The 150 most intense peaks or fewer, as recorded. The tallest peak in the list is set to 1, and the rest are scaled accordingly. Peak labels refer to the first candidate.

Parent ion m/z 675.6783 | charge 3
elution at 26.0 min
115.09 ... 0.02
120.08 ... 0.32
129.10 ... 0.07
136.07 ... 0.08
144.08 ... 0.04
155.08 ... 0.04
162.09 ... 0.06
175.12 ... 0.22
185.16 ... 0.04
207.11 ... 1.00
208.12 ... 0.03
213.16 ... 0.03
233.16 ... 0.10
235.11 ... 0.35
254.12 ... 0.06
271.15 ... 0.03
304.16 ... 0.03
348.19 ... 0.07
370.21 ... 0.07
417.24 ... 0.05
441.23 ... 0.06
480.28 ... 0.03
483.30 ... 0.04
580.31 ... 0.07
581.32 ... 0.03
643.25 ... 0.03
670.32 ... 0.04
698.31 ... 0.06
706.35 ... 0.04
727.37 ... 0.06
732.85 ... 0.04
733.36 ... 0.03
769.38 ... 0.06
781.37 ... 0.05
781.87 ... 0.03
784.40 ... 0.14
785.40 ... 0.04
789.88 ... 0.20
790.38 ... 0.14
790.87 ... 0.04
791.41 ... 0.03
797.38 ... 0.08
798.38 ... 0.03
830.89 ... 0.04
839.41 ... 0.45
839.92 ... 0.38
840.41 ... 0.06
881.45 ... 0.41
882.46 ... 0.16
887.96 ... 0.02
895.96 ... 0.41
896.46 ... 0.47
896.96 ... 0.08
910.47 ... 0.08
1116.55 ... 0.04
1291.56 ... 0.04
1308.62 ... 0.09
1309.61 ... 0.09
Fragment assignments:
207.11 → a2+
896.46 → y15++ isotope
839.41 → y14++
881.45 → y7+
895.96 → y15++
839.92 → y14++ isotope
235.11 → b2+
120.08 → imm F
175.12 → y1+
789.88 → y13++
882.46 → y7+ isotope
784.40 → y6+
790.38 → y13++ isotope
1308.62 → y11+
1309.61 → y11+ isotope
136.07 → imm Y
896.96 → y15++ 2nd isotope
348.19 → b3+
370.21 → int. VNR
580.31 → y4+
441.23 → y7++
727.37 → y5+
417.24 → y3+
781.37 → y13-NH3++
483.30 → int. IVNR
785.40 → y6+ isotope
732.85 → y12++
155.08 → int. PG
185.16 → int. IV-CO
830.89 → y14-NH3++
208.12 → a2+ isotope
304.16 → y2+
733.36 → y12++ isotope
271.15 → int. NR
781.87 → y13-NH3++ isotope
213.16 → int. IV
Top candidate: SFIVNRPSNEPGFYLER (prob. 99%)
Monoisotopic mass: 2024.0116 Da
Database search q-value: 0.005
From protein: Multifunctional fusion protein (rbcS, A0T0E2)
Position in protein: 97-113
Residues whose order the peaks leave open: S1-F2, P7-E10

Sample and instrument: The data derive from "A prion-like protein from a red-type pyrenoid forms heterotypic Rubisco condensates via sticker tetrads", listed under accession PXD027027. Organism: Phaeodactylum tricornutum CCAP 1055/1. Co-immunoprecipitation of Rubisco from the diatom Phaeodactylum tricornutum was used to identify Rubisco-interacting proteins that could scaffold the pyrenoid, leading to the linker protein PYCO1. Pull-downs with an anti-Rubisco large subunit antibody were done with or without prior in vivo crosslinking with DSP to capture transient interactions. Conditions of this sample: strain: CCAP 1055/1; material: cells, soluble lysate fraction; extract: anti-Rubisco co-immunoprecipitation; treatment: DSP crosslinking. The sample was digested using trypsin. Fragmentation was carried out by HCD, with Q Exactive as the instrument.